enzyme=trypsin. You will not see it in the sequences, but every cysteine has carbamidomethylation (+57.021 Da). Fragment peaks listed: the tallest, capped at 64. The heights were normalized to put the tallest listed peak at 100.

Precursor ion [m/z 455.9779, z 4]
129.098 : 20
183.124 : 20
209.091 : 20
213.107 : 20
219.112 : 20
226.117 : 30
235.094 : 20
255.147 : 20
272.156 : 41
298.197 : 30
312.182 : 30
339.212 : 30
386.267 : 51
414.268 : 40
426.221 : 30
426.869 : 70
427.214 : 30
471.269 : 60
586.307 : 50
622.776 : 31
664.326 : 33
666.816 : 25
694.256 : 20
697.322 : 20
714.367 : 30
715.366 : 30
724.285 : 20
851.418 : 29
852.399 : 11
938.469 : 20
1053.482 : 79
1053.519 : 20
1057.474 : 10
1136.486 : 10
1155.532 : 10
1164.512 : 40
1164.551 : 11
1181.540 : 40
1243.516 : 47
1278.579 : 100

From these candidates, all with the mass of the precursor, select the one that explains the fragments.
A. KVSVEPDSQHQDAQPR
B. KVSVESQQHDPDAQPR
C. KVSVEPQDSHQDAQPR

Answer: C
Looking at matched b and y ions, we get 10 for A, 6 for B and 12 for C.

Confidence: secure, 99%
Fragment annotation: 1278.58 -> y11+ | 1053.48 -> y9+ | 426.87 -> y11+++ | 471.27 -> y4+ | 586.31 -> y5+ | 272.16 -> b5++ | 414.27 -> b4+ | 1164.51 -> y10-NH3+ | 1181.54 -> y10+ | 426.22 -> y7++ | 226.12 -> internal PQ | 312.18 -> b6-NH3++ | 714.37 -> y6+ | 851.42 -> y7+ | 666.82 -> b12-H2O++ | 255.15 -> y2-NH3+ | 938.47 -> y8+ | 697.32 -> y6-NH3+